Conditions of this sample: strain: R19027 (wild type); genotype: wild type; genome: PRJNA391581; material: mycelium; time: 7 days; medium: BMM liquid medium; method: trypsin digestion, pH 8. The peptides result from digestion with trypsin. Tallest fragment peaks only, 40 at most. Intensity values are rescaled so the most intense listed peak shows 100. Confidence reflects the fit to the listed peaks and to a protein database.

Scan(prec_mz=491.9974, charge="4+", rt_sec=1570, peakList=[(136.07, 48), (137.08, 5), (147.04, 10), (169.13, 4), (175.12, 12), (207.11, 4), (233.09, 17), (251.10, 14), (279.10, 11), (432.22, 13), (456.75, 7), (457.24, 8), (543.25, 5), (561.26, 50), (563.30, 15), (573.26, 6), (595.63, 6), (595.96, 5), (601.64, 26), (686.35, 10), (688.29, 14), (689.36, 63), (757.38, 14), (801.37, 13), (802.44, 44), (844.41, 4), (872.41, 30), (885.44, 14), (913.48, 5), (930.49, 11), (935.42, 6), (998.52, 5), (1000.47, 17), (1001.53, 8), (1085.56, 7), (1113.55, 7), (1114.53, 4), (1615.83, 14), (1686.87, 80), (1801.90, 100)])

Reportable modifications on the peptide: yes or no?
No, none.

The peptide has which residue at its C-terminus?
Arginine (R)

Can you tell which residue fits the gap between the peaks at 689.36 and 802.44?
Difference 113.08, in line with leucine or isoleucine (L/I) (residue mass 113.08).

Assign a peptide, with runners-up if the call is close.
YDASREELAQLKEQER
Confidence: 0.99
Could also be: none found

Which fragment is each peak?
175.12: y1, 432.22: y3, 561.26: y4, 689.36: y5, 802.44: y6, 930.49: y7, 1001.53: y8, 1615.83: y13, 1686.87: y14, 1801.90: y15, 279.10: b2, 543.25: y4-H2O, 913.48: y7-NH3, 456.75: y7-H2O++, 457.24: y7-NH3++, 573.26: b10-H2O++, 251.10: a2

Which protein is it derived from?
DUF1014 domain protein (SMACR_00884, A0A8S8ZRQ0), residues 199 to 214.

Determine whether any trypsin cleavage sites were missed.
Yes; the enzyme missed 2, after R5 and K12.

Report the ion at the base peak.
m/z 1801.90: y15, the last 15 residues (DASREELAQLKEQER), charge 1+.